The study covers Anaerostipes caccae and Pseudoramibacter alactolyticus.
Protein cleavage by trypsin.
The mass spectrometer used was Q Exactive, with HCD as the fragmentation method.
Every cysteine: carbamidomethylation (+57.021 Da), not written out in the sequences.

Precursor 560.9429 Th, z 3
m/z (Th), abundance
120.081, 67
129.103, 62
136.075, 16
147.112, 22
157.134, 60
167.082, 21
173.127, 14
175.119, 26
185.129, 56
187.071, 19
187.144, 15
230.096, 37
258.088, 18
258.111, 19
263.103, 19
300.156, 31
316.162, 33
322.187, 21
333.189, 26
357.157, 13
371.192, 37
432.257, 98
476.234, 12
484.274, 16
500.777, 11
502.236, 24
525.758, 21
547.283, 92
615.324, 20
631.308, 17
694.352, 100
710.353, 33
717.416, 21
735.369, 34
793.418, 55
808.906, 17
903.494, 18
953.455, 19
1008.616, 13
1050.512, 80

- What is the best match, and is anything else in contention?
  * IAGELM[+15.9949]PCVFDVSAR | 99%

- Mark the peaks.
    175.119 y1
  333.189 y3
  432.257 y4
  547.283 y5
  694.352 y6
  793.418 y7
  953.455 y8
  1050.512 y9
  525.758 y9++
  185.129 b2
  371.192 b4
  484.274 b5
  631.308 b6
  316.162 y3-NH3
  710.353 b7-H2O
  157.134 a2
  187.071 GE internal
  263.103 FD internal
  300.156 GEL internal
  357.157 PCV internal
  120.081 imm(F)

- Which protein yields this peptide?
  Pyruvate:ferredoxin oxidoreductase (nifJ, B0MBA7, Anaerostipes caccae), residues 100 to 114.